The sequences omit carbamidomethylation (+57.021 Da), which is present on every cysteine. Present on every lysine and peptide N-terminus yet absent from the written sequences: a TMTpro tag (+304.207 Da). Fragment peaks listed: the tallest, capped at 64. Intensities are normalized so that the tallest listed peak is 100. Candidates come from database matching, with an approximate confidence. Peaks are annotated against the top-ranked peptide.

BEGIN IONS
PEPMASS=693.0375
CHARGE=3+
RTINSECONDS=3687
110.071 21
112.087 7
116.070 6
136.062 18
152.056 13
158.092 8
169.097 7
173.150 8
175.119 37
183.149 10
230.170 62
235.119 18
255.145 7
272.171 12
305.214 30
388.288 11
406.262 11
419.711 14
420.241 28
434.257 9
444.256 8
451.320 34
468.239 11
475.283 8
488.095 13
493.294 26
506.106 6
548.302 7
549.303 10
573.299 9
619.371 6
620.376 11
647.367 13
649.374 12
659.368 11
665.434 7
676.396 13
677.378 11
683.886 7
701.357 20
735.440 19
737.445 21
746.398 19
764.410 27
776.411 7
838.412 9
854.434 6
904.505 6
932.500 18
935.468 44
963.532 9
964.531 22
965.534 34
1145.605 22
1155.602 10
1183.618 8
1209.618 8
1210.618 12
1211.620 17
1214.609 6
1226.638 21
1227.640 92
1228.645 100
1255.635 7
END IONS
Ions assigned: y1 +R 175.119, y2 +P 272.171, y4 +AT 444.256, y5 +E 573.299, y6 +Q 701.357, y7 +H 838.412, y7++ 419.711, y8 +P 935.468, y8++ 468.239, y10 +PL 1145.605, b1 +T 406.262, b2 +S 493.294, b4 +PS 677.378, b5 +S 764.410, b7 +PA 932.500, y1-NH3 158.092, y2-NH3 255.145, b2-H2O 475.283, b4-H2O 659.368, b5-H2O 746.398, a7 904.505, imm H 110.071, imm R-NH3 112.087, intact tag 305.214
Proposed peptides:
- TSPSSPAPLPHQEATPR (prob. 0.99)
Modified residues: only the fixed ones | Formula: C84[13C]7H146N24[15N]2O29 | Explained intensity: 35% | Bond coverage: 12 of 16 | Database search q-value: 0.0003 | Protein: Anion exchange protein 2 (SLC4A2, P04920) | Protein positions: 169-185 | Taxon: Homo sapiens

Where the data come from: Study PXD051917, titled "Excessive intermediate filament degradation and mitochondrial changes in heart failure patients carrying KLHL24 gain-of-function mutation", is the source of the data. Derived from Homo sapiens. Digestion enzyme: trypsin. The instrument in this experiment was Orbitrap Exploris 480; ions were fragmented by HCD.